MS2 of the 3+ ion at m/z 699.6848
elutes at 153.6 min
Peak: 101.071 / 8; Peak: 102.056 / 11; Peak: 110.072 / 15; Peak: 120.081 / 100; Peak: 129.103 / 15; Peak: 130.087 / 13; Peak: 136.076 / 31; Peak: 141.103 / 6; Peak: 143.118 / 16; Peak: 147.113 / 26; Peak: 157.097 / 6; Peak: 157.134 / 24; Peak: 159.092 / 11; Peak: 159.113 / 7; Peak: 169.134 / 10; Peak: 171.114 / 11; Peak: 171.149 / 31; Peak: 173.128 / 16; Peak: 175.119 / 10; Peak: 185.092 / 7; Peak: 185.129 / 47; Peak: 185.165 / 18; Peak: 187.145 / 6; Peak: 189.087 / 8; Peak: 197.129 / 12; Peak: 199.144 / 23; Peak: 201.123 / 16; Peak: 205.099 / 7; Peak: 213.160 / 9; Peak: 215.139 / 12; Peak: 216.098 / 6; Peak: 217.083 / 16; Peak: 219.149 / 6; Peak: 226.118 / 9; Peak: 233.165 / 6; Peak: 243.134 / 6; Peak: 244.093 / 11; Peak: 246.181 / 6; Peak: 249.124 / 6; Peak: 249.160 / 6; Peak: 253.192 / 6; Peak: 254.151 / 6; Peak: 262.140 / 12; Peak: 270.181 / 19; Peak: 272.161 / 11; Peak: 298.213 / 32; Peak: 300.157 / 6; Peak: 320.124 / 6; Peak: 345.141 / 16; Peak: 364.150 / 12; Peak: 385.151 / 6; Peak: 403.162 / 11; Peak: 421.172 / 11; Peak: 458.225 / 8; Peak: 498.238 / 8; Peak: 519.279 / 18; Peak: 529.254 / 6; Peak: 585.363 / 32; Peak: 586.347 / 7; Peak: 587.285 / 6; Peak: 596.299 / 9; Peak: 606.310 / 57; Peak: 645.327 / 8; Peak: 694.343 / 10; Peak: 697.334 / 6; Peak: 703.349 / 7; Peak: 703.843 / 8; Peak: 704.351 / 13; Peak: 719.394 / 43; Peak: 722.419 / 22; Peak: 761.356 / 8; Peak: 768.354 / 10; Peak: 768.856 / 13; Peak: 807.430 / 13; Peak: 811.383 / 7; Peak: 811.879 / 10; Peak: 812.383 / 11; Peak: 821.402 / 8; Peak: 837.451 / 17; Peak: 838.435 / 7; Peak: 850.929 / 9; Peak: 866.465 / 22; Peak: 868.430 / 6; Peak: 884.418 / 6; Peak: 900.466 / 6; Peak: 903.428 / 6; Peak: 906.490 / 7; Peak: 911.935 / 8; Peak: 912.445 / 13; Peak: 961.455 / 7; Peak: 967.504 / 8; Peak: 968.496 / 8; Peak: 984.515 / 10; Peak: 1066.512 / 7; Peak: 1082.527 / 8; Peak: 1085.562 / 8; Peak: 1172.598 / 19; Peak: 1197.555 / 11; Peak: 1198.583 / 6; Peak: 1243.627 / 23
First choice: VVALSM[+15.9949]SPVDDTFISGSLDK (99%)
Monoisotopic mass: 2096.0347 Da
Explained intensity: 33%
Backbone bonds with an ion: 12 of 19
What each peak is: 147.113 -> y1, 262.140 -> y2, 519.279 -> y5, 606.310 -> y6, 719.394 -> y7, 866.465 -> y8, 967.504 -> y9, 1082.527 -> y10, 1197.555 -> y11, 697.334 -> y13^2, 199.144 -> b2, 270.181 -> b3, 129.103 -> y1-H2O, 130.087 -> y1-NH3, 171.149 -> a2, 254.151 -> internal ALS-H2O, 272.161 -> internal ALS, 364.150 -> internal DTF, 120.081 -> Imm-F

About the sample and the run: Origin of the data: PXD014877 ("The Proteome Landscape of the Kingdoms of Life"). Recorded for this sample: organism: Gallus gallus; fraction: high-pH fraction 7. Proteins were cut into peptides with trypsin. The mass spectrometer used was Q Exactive, with HCD as the fragmentation method.